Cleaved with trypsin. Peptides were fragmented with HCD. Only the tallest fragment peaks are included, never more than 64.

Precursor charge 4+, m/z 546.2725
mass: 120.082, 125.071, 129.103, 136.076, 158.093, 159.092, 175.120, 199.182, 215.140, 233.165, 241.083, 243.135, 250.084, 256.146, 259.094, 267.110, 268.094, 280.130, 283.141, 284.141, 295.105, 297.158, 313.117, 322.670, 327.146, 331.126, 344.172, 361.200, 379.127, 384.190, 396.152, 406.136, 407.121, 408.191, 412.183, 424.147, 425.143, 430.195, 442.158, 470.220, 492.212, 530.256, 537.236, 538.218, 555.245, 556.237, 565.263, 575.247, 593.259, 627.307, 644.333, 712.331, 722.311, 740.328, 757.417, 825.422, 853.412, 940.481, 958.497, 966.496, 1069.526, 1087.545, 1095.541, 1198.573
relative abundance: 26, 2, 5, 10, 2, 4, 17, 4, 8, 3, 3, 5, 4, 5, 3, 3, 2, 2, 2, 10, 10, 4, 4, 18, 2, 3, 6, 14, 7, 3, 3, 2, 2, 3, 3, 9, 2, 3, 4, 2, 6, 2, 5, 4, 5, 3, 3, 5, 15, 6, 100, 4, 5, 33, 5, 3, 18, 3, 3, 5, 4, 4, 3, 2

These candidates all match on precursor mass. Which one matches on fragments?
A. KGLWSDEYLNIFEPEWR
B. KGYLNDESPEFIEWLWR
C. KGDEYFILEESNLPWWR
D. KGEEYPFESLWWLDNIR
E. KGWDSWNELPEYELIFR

Candidate C: KGDEYFILEESNLPWWR. Tally of matched b and y ions: 3 for A, 2 for B, 13 for C, 1 for D and 1 for E.

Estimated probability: 99%
Assignments: {"y1": 175.120, "y2": 361.200, "y4": 644.333, "y4++": 322.670, "y5": 757.417, "y7": 958.497, "y8": 1087.545, "b4": 430.195, "b5": 593.259, "b6": 740.328, "b7": 853.412, "b8": 966.496, "b9": 1095.541, "y1-NH3": 158.093, "y2-NH3": 344.172, "y3-NH3": 530.256, "y4-NH3": 627.307, "y7-H2O": 940.481, "y8-H2O": 1069.526, "y9-H2O": 1198.573, "b3-H2O": 283.141, "b4-H2O": 412.183, "b5-H2O": 575.247, "b6-H2O": 722.311, "a5": 565.263, "a6": 712.331, "a7": 825.422, "int(LE-CO)": 215.140, "int(EE-H2O)": 241.083, "int(LE)": 243.135, "int(PW-CO)": 256.146, "int(EE)": 259.094, "int(PW)": 284.141, "int(ESN-H2O)": 313.117, "int(ESN)": 331.126, "int(PWW)": 470.220, "F immonium": 120.082, "Y immonium": 136.076, "W immonium": 159.092}